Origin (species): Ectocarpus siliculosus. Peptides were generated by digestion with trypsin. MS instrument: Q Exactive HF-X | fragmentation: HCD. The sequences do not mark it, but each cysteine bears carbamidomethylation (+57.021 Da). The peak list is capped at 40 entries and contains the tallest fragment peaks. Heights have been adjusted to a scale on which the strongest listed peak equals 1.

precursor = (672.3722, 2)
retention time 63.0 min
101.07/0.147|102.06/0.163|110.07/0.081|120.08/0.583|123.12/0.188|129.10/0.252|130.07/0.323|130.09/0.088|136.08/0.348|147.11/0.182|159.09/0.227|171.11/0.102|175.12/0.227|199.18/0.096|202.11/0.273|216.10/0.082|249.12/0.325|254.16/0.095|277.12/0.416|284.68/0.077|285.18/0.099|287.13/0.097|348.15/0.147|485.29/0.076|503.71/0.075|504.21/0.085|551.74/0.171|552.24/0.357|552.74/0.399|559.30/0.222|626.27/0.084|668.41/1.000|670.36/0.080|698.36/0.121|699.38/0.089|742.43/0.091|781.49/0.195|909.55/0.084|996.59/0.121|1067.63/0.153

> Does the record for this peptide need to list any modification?
Negative.

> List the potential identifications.
- FEASQLPSPVLR (99%)

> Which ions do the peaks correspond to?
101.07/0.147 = imm(Q)|102.06/0.163 = imm(E)|110.07/0.081 = ?|120.08/0.583 = imm(F)|123.12/0.188 = ?|129.10/0.252 = ?|130.07/0.323 = ?|130.09/0.088 = ?|136.08/0.348 = ?|147.11/0.182 = ?|159.09/0.227 = ?|171.11/0.102 = ?|175.12/0.227 = y1|199.18/0.096 = ?|202.11/0.273 = ?|216.10/0.082 = internal SQ|249.12/0.325 = a2|254.16/0.095 = ?|277.12/0.416 = b2|284.68/0.077 = ?|285.18/0.099 = ?|287.13/0.097 = internal ASQ|348.15/0.147 = b3|485.29/0.076 = ?|503.71/0.075 = ?|504.21/0.085 = ?|551.74/0.171 = ?|552.24/0.357 = ?|552.74/0.399 = ?|559.30/0.222 = ?|626.27/0.084 = ?|668.41/1.000 = y6|670.36/0.080 = ?|698.36/0.121 = ?|699.38/0.089 = ?|742.43/0.091 = ?|781.49/0.195 = y7|909.55/0.084 = y8|996.59/0.121 = y9|1067.63/0.153 = y10